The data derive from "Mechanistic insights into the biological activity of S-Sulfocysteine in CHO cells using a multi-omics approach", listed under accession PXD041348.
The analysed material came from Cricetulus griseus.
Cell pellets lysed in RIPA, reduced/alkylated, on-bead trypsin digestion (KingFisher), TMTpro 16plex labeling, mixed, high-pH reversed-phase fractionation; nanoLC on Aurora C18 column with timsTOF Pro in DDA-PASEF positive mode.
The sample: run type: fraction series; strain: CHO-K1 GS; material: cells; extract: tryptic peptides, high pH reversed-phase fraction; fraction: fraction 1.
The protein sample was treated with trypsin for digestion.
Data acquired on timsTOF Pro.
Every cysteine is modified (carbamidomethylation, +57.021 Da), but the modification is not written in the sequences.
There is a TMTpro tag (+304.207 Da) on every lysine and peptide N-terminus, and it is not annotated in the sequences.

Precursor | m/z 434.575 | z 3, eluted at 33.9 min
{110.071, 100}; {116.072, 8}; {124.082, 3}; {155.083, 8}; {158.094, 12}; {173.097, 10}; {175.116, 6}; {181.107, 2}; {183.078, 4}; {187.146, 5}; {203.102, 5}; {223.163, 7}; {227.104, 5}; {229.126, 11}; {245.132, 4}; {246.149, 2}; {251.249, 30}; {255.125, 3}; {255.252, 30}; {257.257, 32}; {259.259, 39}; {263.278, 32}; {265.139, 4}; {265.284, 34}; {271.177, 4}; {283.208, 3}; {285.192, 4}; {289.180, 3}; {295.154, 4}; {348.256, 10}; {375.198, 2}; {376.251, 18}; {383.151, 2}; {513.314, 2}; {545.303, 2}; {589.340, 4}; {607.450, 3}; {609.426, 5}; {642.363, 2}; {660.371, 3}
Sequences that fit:
  AHEATLEAR - 99%
Modifications: only the fixed ones
Molecular formula: C49[13C]7H93N15[15N]2O18
Theoretical neutral mass: 1300.7060 Da
Backbone bonds with an ion: 6 of 8
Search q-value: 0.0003
Protein match: ELKS/RAB6-interacting/CAST family member 1 (Erc1, A0A8C2LJ59)
Location: 720-728
Precursor neutral mass: 1300.703 Da
Explained peaks:
imm H	110.071
y1-NH3	158.094
y1	175.116
y2-NH3	229.126
a1	348.256
y3	375.198
b1	376.251
b2	513.314
y5	589.340
b3	642.363
y6	660.371